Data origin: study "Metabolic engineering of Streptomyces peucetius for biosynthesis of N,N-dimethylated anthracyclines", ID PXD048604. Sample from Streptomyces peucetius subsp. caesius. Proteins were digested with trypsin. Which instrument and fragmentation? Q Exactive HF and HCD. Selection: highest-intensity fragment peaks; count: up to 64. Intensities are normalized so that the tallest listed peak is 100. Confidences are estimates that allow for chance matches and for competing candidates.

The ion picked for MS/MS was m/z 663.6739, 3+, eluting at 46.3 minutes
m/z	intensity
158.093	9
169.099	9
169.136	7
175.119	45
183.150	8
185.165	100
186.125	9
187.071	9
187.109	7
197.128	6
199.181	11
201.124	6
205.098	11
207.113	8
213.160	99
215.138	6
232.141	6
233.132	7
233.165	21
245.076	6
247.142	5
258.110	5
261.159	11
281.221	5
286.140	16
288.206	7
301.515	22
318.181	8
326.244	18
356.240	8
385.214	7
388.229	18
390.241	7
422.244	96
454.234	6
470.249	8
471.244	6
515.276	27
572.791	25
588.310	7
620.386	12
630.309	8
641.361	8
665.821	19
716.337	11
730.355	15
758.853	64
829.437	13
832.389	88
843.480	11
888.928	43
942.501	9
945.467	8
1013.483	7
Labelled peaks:
| m/z | ion |
|---|---|
| 158.09 | y1-NH3 |
| 175.12 | y1 |
| 185.17 | a2 |
| 187.07 | internal GE |
| 205.10 | internal FG |
| 213.16 | b2 |
| 233.17 | internal LF-CO |
| 258.11 | internal GEA |
| 261.16 | internal LF |
| 286.14 | internal ADV |
| 318.18 | internal LFG |
| 326.24 | b3 |
| 388.23 | y3 |
| 422.24 | y7^2 |
| 471.24 | y8-NH3^2 |
| 515.28 | y9^2 |
| 572.79 | y10^2 |
| 588.31 | y5 |
| 630.31 | y11^2 |
| 641.36 | b6-H2O |
| 665.82 | y12^2 |
| 758.85 | y14^2 |
| 832.39 | y15^2 |
| 843.48 | y7 |
| 888.93 | y16^2 |
| 945.47 | y17^2 |
Rank 1: VLLFGEADDADVRAENVR
Match confidence: very strong
PTMs: none
Chemical formula: C85H137N25O30
Calculated mass: 1987.9963 Da
Intensity explained: 77%
Bonds covered: 12 of 17
Measured neutral mass: 1988.000 Da
Stretches of unproven order: G5-E6, A10-D11, V12-R13, A14-E15, N16-V17